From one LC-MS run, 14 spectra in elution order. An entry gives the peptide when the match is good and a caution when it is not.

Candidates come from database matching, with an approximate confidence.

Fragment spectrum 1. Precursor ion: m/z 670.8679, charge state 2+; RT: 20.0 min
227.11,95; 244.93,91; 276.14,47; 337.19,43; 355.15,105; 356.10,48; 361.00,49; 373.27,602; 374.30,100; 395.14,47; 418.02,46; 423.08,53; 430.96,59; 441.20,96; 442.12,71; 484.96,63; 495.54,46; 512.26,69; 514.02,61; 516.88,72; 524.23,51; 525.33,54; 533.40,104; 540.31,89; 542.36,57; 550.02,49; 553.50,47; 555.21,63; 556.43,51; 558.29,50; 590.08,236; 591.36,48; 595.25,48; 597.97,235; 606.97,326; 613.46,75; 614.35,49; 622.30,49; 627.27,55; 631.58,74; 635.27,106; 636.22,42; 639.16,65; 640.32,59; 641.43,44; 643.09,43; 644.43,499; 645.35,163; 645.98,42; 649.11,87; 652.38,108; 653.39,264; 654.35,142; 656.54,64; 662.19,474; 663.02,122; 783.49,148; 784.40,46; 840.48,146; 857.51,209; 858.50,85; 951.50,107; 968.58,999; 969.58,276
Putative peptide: RAQALNEGKPEK
Certainty: confident
Modified residues: none | Formula: C56H97N19O19 | Backbone bonds with an ion: 5 of 11
Annotation: 276.14 y2+, 355.15 y3-H2O+, 373.27 y3+, 374.30 y3+ M+1, 533.40 b10++, 540.31 b5+ or y5-H2O+, 558.29 y5+, 597.97 b11++, 662.19 p-H2O++, 783.49 b7+, 840.48 b8+, 951.50 b9-NH3+, 968.58 b9+, 969.58 b9+ M+1

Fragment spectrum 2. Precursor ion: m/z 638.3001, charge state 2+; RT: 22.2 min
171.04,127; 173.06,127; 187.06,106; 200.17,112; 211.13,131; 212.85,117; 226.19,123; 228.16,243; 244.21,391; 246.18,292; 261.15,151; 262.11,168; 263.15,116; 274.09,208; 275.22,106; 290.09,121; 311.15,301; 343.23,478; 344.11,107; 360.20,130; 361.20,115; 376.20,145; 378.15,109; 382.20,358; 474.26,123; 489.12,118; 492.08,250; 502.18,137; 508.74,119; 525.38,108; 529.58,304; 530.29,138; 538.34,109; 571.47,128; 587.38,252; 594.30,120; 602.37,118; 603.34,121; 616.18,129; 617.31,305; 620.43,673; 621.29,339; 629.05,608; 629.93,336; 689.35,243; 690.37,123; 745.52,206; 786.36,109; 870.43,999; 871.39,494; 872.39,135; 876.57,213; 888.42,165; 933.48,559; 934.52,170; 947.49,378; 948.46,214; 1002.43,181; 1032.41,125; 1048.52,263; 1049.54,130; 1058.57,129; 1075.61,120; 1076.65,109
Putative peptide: ARN[+0.9840]EDSIENAR
Certainty: confident
Modified residues: deamidation on N3 | Formula: C49H82N18O22 | Backbone bonds with an ion: 6 of 10
Annotation: 200.17 a2+, 211.13 b2-NH3+, 228.16 b2+, 246.18 y2+, 343.23 b3+, 360.20 y3+, 587.38 b5+, 602.37 y5+, 629.05 p-H2O++, 689.35 y6+, 690.37 y6+ M+1, 888.42 a8+, 933.48 y8+, 934.52 y8+ M+1, 1048.52 y9+, 1049.54 y9+ M+1

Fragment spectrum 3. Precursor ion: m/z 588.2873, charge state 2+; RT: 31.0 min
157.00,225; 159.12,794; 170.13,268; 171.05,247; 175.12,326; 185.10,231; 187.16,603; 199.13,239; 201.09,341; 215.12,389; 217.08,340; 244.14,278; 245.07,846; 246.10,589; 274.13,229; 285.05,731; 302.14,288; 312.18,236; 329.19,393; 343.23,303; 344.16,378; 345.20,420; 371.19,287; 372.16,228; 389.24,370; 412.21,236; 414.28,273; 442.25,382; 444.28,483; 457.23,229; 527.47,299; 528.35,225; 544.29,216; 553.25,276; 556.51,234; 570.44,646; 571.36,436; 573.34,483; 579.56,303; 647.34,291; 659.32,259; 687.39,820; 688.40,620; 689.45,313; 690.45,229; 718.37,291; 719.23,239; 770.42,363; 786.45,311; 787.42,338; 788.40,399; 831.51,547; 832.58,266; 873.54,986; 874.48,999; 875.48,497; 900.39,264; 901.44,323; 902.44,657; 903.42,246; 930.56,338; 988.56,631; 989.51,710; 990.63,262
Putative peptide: WDSVN[+0.9840]EVVAR
Certainty: fairly confident
Modified residues: deamidation on N5 | Formula: C51H78N14O18 | Backbone bonds with an ion: 9 of 9
Annotation: 175.12 y1+, 274.13 a2+, 302.14 b2+, 345.20 y3+, 371.19 b3-H2O+, 389.24 b3+, 444.28 y4+, 573.34 y5+, 579.56 p-H2O++, 688.40 y6+, 689.45 y6+ M+1, 787.42 y7+, 831.51 b7+, 832.58 b7+ M+1, 874.48 y8+, 875.48 y8+ M+1, 930.56 b8+, 989.51 y9+, 990.63 y9+ M+1

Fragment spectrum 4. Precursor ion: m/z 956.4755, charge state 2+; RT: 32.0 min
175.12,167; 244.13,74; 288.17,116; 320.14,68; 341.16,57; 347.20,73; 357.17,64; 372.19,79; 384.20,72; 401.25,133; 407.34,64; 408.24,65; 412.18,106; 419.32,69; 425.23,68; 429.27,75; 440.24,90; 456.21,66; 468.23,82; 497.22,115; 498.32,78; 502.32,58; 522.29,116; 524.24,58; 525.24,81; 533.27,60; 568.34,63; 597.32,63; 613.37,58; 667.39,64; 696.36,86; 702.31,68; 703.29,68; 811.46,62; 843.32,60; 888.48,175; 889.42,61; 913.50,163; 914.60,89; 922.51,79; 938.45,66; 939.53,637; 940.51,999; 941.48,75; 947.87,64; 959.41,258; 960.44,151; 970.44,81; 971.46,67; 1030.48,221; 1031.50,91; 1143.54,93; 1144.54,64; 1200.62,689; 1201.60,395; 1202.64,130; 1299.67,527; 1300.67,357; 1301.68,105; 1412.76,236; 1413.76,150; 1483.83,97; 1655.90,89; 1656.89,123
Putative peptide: GAQN[+0.9840]GAIVGLAAGEEATPER
Certainty: fairly confident
Modified residues: deamidation on N4 | Formula: C79H130N24O31 | Backbone bonds with an ion: 14 of 19
Annotation: 175.12 y1+, 372.19 b4+, 384.20 y3-NH3+, 401.25 y3+, 412.18 b5-NH3+, 429.27 b5+, 502.32 y4+, 613.37 b7+, 702.31 y6+, 888.48 y8+, 889.42 y8+ M+1, 959.41 y9+, 960.44 y9+ M+1, 1030.48 y10+, 1031.50 y10+ M+1, 1143.54 y11+, 1144.54 y11+ M+1, 1200.62 y12+, 1201.60 y12+ M+1, 1299.67 y13+, 1300.67 y13+ M+1, 1412.76 y14+, 1413.76 y14+ M+1, 1483.83 y15+, 1655.90 y17+

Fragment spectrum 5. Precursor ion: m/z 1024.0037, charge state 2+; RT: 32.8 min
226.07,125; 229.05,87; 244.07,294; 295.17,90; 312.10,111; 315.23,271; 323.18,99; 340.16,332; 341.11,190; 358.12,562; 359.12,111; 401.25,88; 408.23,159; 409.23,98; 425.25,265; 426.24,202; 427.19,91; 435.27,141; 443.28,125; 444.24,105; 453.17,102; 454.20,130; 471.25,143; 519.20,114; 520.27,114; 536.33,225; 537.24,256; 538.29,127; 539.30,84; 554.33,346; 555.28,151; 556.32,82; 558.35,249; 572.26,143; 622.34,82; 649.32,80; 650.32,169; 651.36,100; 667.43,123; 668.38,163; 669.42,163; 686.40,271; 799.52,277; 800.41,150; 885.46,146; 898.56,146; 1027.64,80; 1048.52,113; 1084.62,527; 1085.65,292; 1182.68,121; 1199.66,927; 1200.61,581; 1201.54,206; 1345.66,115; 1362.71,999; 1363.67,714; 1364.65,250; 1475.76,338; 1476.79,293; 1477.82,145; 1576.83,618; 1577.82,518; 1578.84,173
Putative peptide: ENNITLYN[+0.9840]GEVLQNEPAK
Certainty: fairly confident
Modified residues: deamidation on N8 | Formula: C88H139N23O33 | Backbone bonds with an ion: 13 of 17
Annotation: 226.07 b2-H2O+, 244.07 b2+, 315.23 y3+, 340.16 b3-H2O+, 358.12 b3+, 359.12 b3+ M+1, 443.28 a4+, 453.17 b4-H2O+, 454.20 b4-NH3+, 471.25 b4+, 554.33 b5-H2O+, 558.35 y5+, 572.26 b5+, 667.43 b6-H2O+, 668.38 b6-NH3+ or y6-H2O+, 686.40 y6+, 799.52 y7+, 800.41 y7+ M+1, 898.56 y8+, 1027.64 y9+, 1084.62 y10+, 1085.65 y10+ M+1, 1199.66 y11+, 1200.61 y11+ M+1, 1345.66 y12-NH3+, 1362.71 y12+, 1363.67 y12+ M+1, 1475.76 y13+, 1476.79 y13+ M+1, 1576.83 y14+, 1577.82 y14+ M+1

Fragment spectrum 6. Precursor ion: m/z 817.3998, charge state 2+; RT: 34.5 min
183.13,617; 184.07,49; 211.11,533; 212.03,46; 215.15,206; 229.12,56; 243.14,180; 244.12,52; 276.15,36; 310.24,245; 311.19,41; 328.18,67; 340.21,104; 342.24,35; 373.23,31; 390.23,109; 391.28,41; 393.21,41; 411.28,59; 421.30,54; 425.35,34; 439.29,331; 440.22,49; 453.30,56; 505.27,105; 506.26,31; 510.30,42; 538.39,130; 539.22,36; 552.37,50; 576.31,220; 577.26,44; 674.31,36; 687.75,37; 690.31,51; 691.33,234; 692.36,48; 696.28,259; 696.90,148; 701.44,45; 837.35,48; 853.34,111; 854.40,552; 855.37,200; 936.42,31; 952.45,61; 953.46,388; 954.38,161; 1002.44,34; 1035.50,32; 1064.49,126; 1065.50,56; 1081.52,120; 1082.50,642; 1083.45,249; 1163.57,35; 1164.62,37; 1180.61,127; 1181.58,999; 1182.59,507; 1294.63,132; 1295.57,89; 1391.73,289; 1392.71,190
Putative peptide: LEPIVEVYDAN[+0.9840]NEK
Certainty: leaning
Other contenders: LEPIVEVYDANN[+0.9840]EK - doubtful
The site of the modification is ambiguous.
Annotation under the best match: 215.15 a2+, 243.14 b2+, 276.15 y2+, 340.21 b3+, 373.23 y3-NH3+, 390.23 y3+, 425.35 a4+, 453.30 b4+, 505.27 y4+, 506.26 y4+ M+1, 552.37 b5+, 576.31 y5+, 577.26 y5+ M+1, 674.31 y6-NH3+, 691.33 y6+, 692.36 y6+ M+1, 696.28 y12++, 837.35 y7-NH3+, 854.40 y7+, 855.37 y7+ M+1, 936.42 y8-NH3+, 953.46 y8+, 954.38 y8+ M+1, 1064.49 y9-H2O+, 1082.50 y9+, 1083.45 y9+ M+1, 1163.57 y10-H2O+, 1164.62 y10-NH3+, 1181.58 y10+, 1182.59 y10+ M+1, 1294.63 y11+, 1295.57 y11+ M+1, 1391.73 y12+, 1392.71 y12+ M+1

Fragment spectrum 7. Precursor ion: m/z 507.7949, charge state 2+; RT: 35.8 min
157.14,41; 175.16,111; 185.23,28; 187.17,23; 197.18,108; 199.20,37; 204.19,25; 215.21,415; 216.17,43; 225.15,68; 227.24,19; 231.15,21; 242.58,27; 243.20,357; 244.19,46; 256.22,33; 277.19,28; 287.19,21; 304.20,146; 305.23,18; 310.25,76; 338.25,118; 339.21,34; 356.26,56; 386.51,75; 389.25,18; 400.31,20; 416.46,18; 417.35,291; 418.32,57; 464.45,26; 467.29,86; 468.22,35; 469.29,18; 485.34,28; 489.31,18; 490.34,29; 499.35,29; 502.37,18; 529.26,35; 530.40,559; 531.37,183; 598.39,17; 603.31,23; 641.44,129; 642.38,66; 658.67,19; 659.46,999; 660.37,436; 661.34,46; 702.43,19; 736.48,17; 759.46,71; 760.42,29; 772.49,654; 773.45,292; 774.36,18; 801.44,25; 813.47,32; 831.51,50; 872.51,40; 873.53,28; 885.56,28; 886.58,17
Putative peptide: ELIELIER
Certainty: confident
Modified residues: none | Formula: C45H79N11O15 | Backbone bonds with an ion: 7 of 7
Annotation: 157.14 y1-H2O+, 175.16 y1+, 215.21 a2+, 225.15 b2-H2O+, 243.20 b2+, 287.19 y2-NH3+, 304.20 y2+, 338.25 b3-H2O+, 356.26 b3+, 400.31 y3-NH3+, 417.35 y3+, 418.32 y3+ M+1, 467.29 b4-H2O+, 468.22 b4-H2O+ M+1, 485.34 b4+, 530.40 y4+, 531.37 y4+ M+1, 598.39 b5+, 641.44 y5-H2O+, 659.46 y5+, 660.37 y5+ M+1, 772.49 y6+, 773.45 y6+ M+1, 885.56 y7+, 886.58 y7+ M+1

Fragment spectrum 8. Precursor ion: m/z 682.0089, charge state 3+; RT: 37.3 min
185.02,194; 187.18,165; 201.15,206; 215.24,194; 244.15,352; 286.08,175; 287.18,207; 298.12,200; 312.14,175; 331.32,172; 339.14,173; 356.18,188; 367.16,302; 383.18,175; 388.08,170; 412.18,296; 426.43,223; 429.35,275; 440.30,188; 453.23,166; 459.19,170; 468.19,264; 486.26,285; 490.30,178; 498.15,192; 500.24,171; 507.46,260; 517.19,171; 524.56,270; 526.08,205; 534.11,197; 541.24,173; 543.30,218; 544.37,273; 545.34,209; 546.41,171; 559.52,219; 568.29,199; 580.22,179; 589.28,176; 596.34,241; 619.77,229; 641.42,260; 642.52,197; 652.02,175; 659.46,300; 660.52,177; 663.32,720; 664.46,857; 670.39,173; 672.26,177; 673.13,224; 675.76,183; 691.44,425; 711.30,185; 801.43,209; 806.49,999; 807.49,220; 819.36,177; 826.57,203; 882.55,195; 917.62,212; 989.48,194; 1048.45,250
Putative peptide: GAQYLHLVDLDGAFDGQPK
Certainty: confident
Modified residues: none | Formula: C92H138N24O29 | Backbone bonds with an ion: 10 of 18
Annotation: 244.15 y2+, 429.35 y4+, 468.19 y9++, 524.56 y10++, 544.37 y5+, 663.32 y18+++, 670.39 b6+, 691.44 y6+, 801.43 y8-H2O+, 819.36 y8+, 882.55 b8+

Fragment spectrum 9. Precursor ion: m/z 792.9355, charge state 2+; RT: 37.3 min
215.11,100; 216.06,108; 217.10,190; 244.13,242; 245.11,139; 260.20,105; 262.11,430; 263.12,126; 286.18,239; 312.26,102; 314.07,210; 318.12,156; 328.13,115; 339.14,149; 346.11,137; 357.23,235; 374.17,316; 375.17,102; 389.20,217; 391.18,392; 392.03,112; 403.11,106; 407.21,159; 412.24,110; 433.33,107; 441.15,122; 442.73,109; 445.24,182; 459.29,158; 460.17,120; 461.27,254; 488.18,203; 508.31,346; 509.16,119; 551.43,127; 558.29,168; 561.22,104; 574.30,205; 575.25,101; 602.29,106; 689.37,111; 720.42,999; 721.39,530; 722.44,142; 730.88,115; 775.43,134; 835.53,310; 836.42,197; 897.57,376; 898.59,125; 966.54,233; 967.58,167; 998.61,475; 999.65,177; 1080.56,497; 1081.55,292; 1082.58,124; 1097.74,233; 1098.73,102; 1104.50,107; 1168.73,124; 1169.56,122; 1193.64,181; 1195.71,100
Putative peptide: VADMAVTPELIQGIK
Certainty: confident
Modified residues: none | Formula: C70H121N17O22S | Backbone bonds with an ion: 8 of 14
Annotation: 260.20 y2+, 286.18 b3+, 389.20 a4+, 445.24 y4+, 488.18 b5+, 558.29 y5+, 897.57 y8+, 898.59 y8+ M+1, 998.61 y9+, 999.65 y9+ M+1, 1097.74 y10+, 1098.73 y10+ M+1, 1168.73 y11+

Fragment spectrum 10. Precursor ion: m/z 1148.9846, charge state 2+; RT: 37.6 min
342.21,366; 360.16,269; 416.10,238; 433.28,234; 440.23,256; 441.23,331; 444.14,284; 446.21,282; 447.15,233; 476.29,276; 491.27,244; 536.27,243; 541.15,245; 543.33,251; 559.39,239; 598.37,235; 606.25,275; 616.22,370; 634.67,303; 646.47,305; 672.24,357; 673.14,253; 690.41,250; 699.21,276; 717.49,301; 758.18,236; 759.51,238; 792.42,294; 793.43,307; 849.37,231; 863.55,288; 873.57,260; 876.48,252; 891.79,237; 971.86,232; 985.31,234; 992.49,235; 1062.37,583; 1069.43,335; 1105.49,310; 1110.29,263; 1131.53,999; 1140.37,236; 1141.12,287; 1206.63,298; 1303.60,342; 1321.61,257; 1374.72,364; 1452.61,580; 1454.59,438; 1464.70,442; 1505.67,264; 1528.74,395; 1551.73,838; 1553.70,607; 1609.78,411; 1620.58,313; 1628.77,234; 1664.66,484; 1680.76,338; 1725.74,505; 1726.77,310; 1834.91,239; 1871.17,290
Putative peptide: PTAEDYDMAQLWDDNEDIR
Certainty: fairly confident
Modified residues: none | Formula: C97H141N25O38S | Backbone bonds with an ion: 7 of 18
Annotation: 646.47 y5+, 792.42 b7+, 876.48 y7+, 1062.37 y8+, 1303.60 y10+, 1374.72 y11+, 1505.67 y12+, 1620.58 y13+

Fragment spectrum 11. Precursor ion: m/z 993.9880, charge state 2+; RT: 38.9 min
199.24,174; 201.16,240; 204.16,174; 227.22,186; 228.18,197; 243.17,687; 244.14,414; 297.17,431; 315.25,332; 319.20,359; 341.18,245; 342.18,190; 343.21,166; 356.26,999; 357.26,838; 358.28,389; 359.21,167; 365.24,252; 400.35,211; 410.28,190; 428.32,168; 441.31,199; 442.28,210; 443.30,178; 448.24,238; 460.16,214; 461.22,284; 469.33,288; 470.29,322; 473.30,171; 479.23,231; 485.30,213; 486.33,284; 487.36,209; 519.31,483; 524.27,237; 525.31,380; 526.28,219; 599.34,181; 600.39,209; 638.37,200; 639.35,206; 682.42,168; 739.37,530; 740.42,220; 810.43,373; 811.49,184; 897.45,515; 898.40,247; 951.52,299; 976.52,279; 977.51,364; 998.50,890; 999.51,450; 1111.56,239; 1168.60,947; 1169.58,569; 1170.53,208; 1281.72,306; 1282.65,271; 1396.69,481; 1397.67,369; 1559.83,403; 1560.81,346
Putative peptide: GGISLYDLGITSAGYAEN[+0.9840]GK
Certainty: confident
Modified residues: deamidation on N18 | Formula: C87H135N21O32 | Backbone bonds with an ion: 16 of 19
Annotation: 204.16 y2+, 228.18 b3+, 297.17 b4-H2O+, 315.25 b4+, 319.20 y3+, 400.35 a5+, 410.28 b5-H2O+, 428.32 b5+, 448.24 y4+, 519.31 y5+, 682.42 y6+, 739.37 y7+, 740.42 y7+ M+1, 810.43 y8+, 811.49 y8+ M+1, 897.45 y9+, 898.40 y9+ M+1, 998.50 y10+, 999.51 y10+ M+1, 1111.56 y11+, 1168.60 y12+, 1169.58 y12+ M+1, 1281.72 y13+, 1282.65 y13+ M+1, 1396.69 y14+, 1397.67 y14+ M+1, 1559.83 y15+, 1560.81 y15+ M+1

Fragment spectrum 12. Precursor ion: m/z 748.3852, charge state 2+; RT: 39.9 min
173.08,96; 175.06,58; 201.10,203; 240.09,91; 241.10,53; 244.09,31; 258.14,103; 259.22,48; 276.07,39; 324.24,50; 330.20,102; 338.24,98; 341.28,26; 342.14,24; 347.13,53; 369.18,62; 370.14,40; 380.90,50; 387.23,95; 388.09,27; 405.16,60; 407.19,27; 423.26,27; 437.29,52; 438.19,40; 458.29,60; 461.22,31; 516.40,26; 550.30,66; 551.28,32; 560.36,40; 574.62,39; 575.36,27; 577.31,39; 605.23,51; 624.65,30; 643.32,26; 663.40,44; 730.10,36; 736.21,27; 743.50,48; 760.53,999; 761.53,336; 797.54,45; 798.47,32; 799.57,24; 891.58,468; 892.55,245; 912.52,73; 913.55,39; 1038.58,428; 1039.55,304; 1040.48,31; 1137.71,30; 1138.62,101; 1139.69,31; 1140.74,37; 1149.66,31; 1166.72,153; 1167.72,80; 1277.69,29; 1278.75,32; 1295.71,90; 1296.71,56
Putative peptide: AEEQFMPLLVYR
Certainty: confident
Modified residues: none | Formula: C69H106N16O19S | Backbone bonds with an ion: 10 of 11
Annotation: 173.08 a2+, 175.06 y1+, 201.10 b2+, 330.20 b3+, 338.24 y2+, 380.90 y6++, 437.29 y3+, 458.29 b4+, 550.30 y4+, 551.28 y4+ M+1, 577.31 a5+, 605.23 b5+, 663.40 y5+, 736.21 b6+, 743.50 y6-NH3+, 760.53 y6+, 761.53 y6+ M+1, 891.58 y7+, 892.55 y7+ M+1, 1038.58 y8+, 1039.55 y8+ M+1, 1140.74 b10-H2O+, 1149.66 y9-NH3+, 1166.72 y9+, 1167.72 y9+ M+1, 1277.69 y10-H2O+, 1278.75 y10-NH3+, 1295.71 y10+, 1296.71 y10+ M+1

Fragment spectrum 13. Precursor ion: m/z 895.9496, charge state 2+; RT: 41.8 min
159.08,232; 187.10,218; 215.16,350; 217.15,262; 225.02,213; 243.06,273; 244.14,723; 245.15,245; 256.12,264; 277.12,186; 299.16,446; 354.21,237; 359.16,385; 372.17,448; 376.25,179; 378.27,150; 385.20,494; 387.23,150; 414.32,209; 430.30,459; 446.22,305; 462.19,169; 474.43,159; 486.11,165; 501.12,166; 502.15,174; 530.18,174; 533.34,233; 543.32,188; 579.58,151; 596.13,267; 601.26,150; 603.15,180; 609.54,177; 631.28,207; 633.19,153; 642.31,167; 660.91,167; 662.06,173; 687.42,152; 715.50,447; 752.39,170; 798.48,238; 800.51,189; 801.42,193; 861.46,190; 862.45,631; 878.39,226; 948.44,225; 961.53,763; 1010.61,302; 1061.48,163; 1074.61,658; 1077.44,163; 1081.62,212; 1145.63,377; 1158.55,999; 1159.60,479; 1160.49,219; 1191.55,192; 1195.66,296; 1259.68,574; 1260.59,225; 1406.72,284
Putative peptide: [+43.0058]-IVEFTPSLSINDEQR
Certainty: leaning
Annotation: 256.12 b2+, 385.20 b3+, 530.18 y4-NH3+, 633.19 b5+, 861.46 y7+, 1061.48 y9+, 1158.55 y10+, 1159.60 y10+ M+1, 1259.68 y11+, 1260.59 y11+ M+1, 1406.72 y12+

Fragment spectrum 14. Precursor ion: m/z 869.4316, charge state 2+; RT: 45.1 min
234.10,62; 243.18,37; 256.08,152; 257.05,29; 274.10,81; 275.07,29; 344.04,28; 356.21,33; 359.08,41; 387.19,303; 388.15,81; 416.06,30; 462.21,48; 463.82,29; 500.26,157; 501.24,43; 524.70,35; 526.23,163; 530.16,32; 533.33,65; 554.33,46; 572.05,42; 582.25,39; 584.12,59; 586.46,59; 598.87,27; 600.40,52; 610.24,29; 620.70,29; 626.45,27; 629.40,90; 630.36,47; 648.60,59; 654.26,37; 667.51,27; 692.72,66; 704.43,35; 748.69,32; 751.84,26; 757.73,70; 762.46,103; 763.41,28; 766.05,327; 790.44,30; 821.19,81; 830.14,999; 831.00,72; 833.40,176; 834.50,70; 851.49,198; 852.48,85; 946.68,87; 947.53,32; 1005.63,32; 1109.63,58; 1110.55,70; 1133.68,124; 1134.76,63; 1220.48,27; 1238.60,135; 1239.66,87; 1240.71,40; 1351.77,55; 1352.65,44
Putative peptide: [+43.0058]-TELIEYIANDADISK
Certainty: fairly confident
Modified residues: carbamylation on the N-terminus | Formula: C75H120N18O29 | Backbone bonds with an ion: 10 of 14
Annotation: 234.10 y2+, 256.08 b2-H2O+, 274.10 b2+, 387.19 b3+, 388.15 b3+ M+1, 462.21 y4+, 500.26 b4+, 501.24 b4+ M+1, 533.33 y5+, 629.40 b5+, 762.46 y7+, 763.41 y7+ M+1, 833.40 y8+, 834.50 y8+ M+1, 946.68 y9+, 947.53 y9+ M+1, 1109.63 y10+, 1238.60 y11+, 1239.66 y11+ M+1, 1351.77 y12+, 1352.65 y12+ M+1

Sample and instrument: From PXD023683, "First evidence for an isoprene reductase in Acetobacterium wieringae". Experimental condition: organism: enrichment culture (Acetobacterium wieringae and Comamonas sp.); material: cells; medium: H2/bicarbonate minimal medium; treatment: no isoprene; time: 10 days. The digestion used trypsin. Instrument: Orbitrap Fusion Lumos; fragmentation: HCD. MS2 resolution: low (0.5 m/z tolerance).